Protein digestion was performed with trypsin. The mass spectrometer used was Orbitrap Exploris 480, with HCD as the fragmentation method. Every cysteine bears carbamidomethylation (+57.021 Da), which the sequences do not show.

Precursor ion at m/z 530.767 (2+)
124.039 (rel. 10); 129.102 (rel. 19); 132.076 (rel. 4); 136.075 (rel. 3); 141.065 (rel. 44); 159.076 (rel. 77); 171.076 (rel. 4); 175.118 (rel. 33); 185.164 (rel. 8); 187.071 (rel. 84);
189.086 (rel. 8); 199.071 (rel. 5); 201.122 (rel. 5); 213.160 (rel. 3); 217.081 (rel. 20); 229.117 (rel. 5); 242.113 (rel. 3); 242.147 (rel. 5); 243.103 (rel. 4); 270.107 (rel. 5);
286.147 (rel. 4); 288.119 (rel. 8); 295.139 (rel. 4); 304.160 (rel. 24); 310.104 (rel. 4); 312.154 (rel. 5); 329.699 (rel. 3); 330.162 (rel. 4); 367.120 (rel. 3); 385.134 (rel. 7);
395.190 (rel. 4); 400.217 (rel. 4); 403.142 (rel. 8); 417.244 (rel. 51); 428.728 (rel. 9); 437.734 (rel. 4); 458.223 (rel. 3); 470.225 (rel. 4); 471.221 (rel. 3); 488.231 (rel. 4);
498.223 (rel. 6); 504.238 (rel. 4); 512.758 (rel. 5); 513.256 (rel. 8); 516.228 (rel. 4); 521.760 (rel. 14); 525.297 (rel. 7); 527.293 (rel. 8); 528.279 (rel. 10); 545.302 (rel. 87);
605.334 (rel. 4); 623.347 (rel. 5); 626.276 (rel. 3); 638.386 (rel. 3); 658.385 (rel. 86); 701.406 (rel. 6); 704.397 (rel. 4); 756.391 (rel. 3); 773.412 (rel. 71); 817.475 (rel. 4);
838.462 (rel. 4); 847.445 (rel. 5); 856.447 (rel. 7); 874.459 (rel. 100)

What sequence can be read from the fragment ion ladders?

The precursor at m/z 530.767 with charge 2+ has a neutral mass of 1059.519 Da.

Stepping through the y ions from the C-terminus, beginning from water plus a proton (19.018):
y1 175.118: +156.100 = R
y2 304.160: +129.042 = E
y3 417.244: +113.084 = L/I
y4 545.302: +128.058 = Q
y5 658.385: +113.083 = L/I
y6 773.412: +115.027 = D
y7 874.459: +101.047 = T
Interval from the last y ion to the full peptide (MH+): 186.07 = possibly W, or A + D, or E + G

b ladder, read from the N-terminal end, beginning with a proton (1.007):
b(n) 187.071: +186.064 = possibly W, or A + D, or E + G
b(n) 288.119: +101.048 = T
b(n) 403.142: +115.023 = D
b(n) 516.228: +113.086 = L/I

What the steps support is {186.064}TDLQLER; they leave the rest open. L = Leu or Ile.

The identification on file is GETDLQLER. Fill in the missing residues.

186.064 Da is GE, whose residues add up to 186.064.
The peptide's calculated mass is 1059.520 Da.

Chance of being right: 99%
Peak annotations: 159.076 (a2), 175.118 (y1), 187.071 (b2), 189.086 (internal TD-28), 199.071 (internal TD-18), 201.122 (internal DL-28), 217.081 (internal TD), 229.117 (internal DL), 242.147 (internal LQ), 270.107 (b3-18), 286.147 (y2-18), 288.119 (b3), 304.160 (y2), 312.154 (internal TDL-18), 329.699 (y5^2+), 330.162 (internal TDL), 385.134 (b4-18), 400.217 (y3-17), 403.142 (b4), 417.244 (y3), 428.728 (y7-18^2+), 437.734 (y7^2+), 458.223 (internal TDLQ), 488.231 (a5), 498.223 (b5-18), 516.228 (b5), 521.760 (prec-18^2+), 527.293 (y4-18), 528.279 (y4-17), 545.302 (y4), 626.276 (b6-18), 658.385 (y5), 756.391 (y6-17), 773.412 (y6), 856.447 (y7-18), 874.459 (y7)